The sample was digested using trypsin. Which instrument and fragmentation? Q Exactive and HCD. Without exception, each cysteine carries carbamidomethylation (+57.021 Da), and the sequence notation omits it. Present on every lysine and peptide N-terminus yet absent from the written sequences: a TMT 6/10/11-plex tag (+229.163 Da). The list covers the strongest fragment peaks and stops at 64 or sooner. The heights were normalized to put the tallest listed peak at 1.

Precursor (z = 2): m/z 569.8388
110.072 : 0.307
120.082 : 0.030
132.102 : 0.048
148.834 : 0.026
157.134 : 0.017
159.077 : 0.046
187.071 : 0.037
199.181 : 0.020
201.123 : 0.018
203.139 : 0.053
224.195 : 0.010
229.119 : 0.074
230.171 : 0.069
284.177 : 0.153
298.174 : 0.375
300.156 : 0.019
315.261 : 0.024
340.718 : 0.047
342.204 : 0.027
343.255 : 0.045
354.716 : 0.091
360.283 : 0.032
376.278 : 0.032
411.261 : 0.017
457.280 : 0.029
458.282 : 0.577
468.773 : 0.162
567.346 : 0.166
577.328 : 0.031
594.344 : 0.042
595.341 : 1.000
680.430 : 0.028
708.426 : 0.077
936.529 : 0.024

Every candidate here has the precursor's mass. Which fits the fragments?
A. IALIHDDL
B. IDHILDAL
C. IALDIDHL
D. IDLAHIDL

B
b and y ions matched: 2 for A, 10 for B, 2 for C and 3 for D.

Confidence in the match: high
Ions assigned:
132.102	y(1)
203.139	y(2)
343.255	b(1)
458.282	b(2)
595.341	b(3)
708.426	b(4)
354.716	b(4) 2+
411.261	b(5) 2+
936.529	b(6)
468.773	b(6) 2+
300.156	y(3)-H2O
577.328	b(3)-H2O
315.261	a(1)
567.346	a(3)
680.430	a(4)
159.077	internal-DA-CO
187.071	internal-DA
201.123	internal-LD-CO
229.119	internal-LD
342.204	internal-ILD
110.072	Imm-H
230.171	whole tag